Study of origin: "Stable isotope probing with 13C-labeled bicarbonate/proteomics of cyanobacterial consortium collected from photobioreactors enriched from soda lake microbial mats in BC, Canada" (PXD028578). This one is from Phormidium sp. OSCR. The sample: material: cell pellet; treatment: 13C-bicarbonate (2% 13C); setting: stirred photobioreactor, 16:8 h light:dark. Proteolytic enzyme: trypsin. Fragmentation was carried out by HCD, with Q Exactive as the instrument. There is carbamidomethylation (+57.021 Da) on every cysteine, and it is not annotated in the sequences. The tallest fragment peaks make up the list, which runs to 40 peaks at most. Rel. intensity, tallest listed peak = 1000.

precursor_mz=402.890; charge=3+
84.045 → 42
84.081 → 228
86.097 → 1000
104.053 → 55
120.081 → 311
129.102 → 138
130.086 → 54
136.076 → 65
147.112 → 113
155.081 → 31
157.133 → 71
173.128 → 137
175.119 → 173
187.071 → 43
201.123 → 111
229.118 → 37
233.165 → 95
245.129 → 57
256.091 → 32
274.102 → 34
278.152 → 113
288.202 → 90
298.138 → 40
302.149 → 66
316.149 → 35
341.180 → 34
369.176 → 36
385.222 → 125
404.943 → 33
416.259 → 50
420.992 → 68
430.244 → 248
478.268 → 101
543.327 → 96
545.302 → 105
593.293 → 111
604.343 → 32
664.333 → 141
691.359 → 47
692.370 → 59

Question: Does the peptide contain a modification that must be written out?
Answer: No, nothing to report.

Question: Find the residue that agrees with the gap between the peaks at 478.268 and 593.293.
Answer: The gap equals 115.025 and corresponds to aspartate (D), which has a residue mass of 115.027.

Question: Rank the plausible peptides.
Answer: KGPFIADSLMK (prob. 0.99)

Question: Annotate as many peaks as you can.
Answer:
| m/z | ion |
|---|---|
| 86.097 | Imm-L/I |
| 120.081 | Imm-F |
| 430.244 | b4 |
| 84.081 | Imm-K-NH3 |
| 664.333 | y6 |
| 129.102 | y1-H2O |
| 173.128 | internal SL-CO |
| 147.112 | y1 |
| 278.152 | y2 |
| 593.293 | y5 |
| 201.123 | internal SL |
| 478.268 | y4 |
| 543.327 | b5 |
| 302.149 | internal GPF |
| 245.129 | internal PF |
| 104.053 | Imm-M |
| 130.086 | y1-NH3 |
| 187.071 | internal AD |
| 298.138 | internal DSL-H2O |
| 316.149 | internal DSL |
| 274.102 | internal ADS |
| 341.180 | y9 3+ |
| 256.091 | internal ADS-H2O |
| 155.081 | internal GP |